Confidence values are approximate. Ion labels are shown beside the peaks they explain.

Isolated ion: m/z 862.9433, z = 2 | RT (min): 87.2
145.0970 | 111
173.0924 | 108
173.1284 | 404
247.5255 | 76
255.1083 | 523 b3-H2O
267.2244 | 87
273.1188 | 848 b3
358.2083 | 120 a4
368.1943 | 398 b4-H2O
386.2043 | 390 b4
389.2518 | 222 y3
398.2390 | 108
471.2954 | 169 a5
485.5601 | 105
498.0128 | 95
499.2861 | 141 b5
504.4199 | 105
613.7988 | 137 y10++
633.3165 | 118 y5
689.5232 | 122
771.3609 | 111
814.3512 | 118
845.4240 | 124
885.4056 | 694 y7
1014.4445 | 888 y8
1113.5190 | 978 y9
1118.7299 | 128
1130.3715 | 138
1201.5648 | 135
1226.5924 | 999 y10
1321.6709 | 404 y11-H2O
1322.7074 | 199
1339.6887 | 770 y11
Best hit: GNTILLVEHDEDTIR
Confidence in the match: secure
Alternatives: none close
Modifications: none
Calculated monoisotopic mass: 1723.8741 Da
Share of listed intensity explained: 77%
Stretches of unproven order: G1-T3, H9-D10, E11-D12, T13-R15

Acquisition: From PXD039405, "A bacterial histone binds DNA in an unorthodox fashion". Recorded for this sample: organism: Bdellovibrio bacteriovorus; material: cells; extract: whole cell extract; method: Q Exactive, HCD, 120 min gradient. Proteolysis was carried out with trypsin. These are HCD spectra.